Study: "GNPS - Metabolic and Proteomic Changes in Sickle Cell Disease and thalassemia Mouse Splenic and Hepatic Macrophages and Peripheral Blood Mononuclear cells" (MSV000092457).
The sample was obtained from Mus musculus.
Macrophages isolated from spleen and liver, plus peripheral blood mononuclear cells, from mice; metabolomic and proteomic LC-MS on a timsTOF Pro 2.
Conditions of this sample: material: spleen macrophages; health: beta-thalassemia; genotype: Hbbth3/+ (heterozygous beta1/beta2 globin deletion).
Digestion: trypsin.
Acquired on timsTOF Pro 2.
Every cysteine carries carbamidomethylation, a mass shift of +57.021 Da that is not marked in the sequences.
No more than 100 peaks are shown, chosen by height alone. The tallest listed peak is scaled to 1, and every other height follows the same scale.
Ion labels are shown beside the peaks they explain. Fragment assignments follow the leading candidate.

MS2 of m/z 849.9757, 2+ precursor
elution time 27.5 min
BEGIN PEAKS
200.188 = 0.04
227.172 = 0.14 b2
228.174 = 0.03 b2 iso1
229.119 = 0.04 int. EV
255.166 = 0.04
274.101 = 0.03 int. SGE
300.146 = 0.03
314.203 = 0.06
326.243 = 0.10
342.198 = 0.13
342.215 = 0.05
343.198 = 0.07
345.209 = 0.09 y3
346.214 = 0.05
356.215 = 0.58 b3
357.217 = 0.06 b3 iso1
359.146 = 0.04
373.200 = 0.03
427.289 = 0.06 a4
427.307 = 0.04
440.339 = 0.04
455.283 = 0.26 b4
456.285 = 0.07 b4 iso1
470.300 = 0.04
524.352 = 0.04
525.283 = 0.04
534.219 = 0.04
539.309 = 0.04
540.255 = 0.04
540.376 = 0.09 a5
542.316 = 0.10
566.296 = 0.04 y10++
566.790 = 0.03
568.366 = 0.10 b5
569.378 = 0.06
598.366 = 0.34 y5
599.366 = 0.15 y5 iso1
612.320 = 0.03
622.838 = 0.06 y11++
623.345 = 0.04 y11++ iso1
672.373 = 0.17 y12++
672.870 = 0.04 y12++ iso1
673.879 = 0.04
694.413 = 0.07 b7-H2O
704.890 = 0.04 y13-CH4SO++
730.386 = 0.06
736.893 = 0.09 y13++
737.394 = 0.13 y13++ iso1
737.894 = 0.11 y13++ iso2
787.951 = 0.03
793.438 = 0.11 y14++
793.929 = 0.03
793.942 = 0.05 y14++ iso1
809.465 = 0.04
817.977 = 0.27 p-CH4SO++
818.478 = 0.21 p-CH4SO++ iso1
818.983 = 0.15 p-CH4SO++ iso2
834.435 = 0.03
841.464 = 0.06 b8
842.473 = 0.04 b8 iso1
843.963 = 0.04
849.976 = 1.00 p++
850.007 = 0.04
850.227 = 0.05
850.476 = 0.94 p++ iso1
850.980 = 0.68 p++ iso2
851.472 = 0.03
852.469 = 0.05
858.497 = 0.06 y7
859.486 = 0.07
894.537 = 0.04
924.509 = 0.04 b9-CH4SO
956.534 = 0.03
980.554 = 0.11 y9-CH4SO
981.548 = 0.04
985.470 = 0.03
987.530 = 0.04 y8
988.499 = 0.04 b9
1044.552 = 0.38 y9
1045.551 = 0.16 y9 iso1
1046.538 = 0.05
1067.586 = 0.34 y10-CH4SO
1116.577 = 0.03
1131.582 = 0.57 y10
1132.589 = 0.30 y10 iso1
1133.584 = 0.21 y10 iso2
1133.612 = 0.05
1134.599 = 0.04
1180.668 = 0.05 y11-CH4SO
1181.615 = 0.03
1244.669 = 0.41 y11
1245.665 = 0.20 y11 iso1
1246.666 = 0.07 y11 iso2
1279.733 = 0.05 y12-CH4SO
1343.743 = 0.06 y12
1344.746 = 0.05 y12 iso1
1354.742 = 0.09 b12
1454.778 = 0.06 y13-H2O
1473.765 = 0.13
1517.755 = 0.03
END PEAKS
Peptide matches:
#1 LLEVLSGEM[Oxidation]LPRPTK	firm
Modifications: oxidation on M9
Intensity explained: 81%
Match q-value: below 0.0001
Source protein: Spectrin beta chain, erythrocytic (Sptb, P15508)
Protein's organism: Mus musculus
Measured neutral mass: 1697.937 Da
Order not shown by the fragments: P11-R12, P13-K15